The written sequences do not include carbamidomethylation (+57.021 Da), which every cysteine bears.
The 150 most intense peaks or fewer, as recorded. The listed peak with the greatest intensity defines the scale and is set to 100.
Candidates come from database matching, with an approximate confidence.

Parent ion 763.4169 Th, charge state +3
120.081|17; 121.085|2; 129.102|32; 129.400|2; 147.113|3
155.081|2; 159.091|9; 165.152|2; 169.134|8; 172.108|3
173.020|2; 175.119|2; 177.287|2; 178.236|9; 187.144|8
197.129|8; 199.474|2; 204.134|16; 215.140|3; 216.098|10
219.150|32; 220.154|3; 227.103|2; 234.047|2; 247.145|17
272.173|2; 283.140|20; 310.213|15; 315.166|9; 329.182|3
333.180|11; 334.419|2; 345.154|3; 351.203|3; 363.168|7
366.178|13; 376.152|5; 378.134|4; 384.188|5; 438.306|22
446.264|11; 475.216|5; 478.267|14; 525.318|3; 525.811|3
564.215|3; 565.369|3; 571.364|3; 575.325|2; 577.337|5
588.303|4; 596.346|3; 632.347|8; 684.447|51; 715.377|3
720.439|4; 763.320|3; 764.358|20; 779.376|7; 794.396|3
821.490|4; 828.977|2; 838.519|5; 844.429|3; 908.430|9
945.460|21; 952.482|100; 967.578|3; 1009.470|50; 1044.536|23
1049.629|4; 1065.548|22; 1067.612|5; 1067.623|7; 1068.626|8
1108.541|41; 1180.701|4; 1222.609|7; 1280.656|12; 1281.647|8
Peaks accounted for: y_1 +K = 147.113, y_2 +G = 204.134, y_3 +E = 333.180, y_4 +L = 446.264, y_5 +W = 632.347, y_6 +M(+15.99) = 779.376, y_7 +E = 908.430, y_8 +T = 1009.470, y_9 +V = 1108.541, b_2 +FV = 247.145, b_5 +KPV = 571.364, b_6 +L = 684.447, b_8 +PG = 838.519, b_10 +QT = 1067.623, b_11 +L = 1180.701, y_1-H2O = 129.102, y_3-H2O = 315.166, y_6-CH4SO = 715.377, y_7-CH4SO = 844.429, y_9-CH4SO = 1044.536, y_14-NH3 2+ = 794.396, b_8-NH3 = 821.490, b_10-H2O = 1049.629, b_10-H2O 2+ = 525.318, b_10-NH3 2+ = 525.811, a_2 = 219.150, internal PG = 155.081, internal PV-CO = 169.134, internal TL-CO = 187.144, internal PV = 197.129, internal TL = 215.140, internal PGQ = 283.140, internal PVL = 310.213, internal TEM(+15.99) = 378.134, internal PGQT = 384.188, internal KPVL = 438.306, internal TEM(+15.99)W = 564.215, internal PGQTLV = 596.346, immonium F = 120.081, immonium W = 159.091, immonium F 13C = 121.085, a_2 13C = 220.154, b_10 13C = 1068.626
Best match: FVKPVLPGQTLVTEM(+15.99)WLEGK (prob. 0.99)
Elemental formula: C107H170N24O29S; Matched intensity: 61%; Bonds covered: 14 of 19; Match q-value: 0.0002; Protein match: Peroxisomal multifunctional enzyme type 2 (LOC113504311, A0A7E5WQC5); Species: Trichoplusia ni; Measured neutral mass: 2287.229 Da; Order not fixed by the main ion series: F1-V2, K3-V5, P7-G8, Q9-T10

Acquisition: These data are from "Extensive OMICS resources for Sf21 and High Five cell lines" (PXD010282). The study's record names Spodoptera frugiperda and Trichoplusia ni. The sample: strain: High Five; material: cells; extract: tryptic peptides, high pH reversed-phase prefractionated; method: MaxQuant Andromeda peak list, HCD FTMS. Protease for the digest: trypsin. The software merged each recognised isotope cluster into one peak at charge 1.